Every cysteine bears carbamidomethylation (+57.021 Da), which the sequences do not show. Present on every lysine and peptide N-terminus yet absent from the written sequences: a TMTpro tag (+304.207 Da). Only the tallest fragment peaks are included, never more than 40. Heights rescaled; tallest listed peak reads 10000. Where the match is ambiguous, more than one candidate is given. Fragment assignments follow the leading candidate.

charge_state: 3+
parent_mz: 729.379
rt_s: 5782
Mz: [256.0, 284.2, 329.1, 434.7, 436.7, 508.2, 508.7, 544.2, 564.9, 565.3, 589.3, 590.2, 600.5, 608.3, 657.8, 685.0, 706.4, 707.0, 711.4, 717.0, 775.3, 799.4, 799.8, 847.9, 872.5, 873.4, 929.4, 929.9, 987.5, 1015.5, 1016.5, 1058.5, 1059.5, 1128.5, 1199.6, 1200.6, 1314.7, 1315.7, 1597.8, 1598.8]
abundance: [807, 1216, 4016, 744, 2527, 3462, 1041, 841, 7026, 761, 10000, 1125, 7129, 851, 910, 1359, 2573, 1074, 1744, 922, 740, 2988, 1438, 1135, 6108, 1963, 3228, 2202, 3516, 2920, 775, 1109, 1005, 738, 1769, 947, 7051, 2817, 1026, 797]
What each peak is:
329.1: y3
589.3: y5
775.3: y6
872.5: y7
436.7: y7^2
987.5: y8
1058.5: y9
1015.5: b6
508.2: b6^2
1128.5: b7
564.9: b7^2
1199.6: b8
600.5: b8^2
1314.7: b9
657.8: b9^2
706.4: b10^2
1597.8: b11
799.4: b11^2
929.4: b13^2
590.2: y5 iso1
873.4: y7 iso1
1016.5: b6 iso1
1200.6: b8 iso1
1315.7: b9 iso1
1598.8: b11 iso1
Rank 1: AVFTYELADPWPYPGR
Match confidence: highly likely
Modifications: only the fixed ones
Monoisotopic mass: 2185.1169 Da
Share of listed intensity explained: 82%
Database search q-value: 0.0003
Taxon: Streptomyces formicae
Measured neutral mass: 2185.115 Da
Order not shown by the fragments: A1-E6, P12-Y13, P14-R16

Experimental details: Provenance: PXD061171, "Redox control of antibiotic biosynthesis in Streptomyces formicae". organism=Streptomyces formicae. Sample details: material: whole-cell biomass; medium: SFM agar; time: 5 days growth. Enzyme used for proteolysis: trypsin. How were the spectra acquired? On Orbitrap Eclipse, using CID. MS2 resolution: low (0.5 m/z tolerance).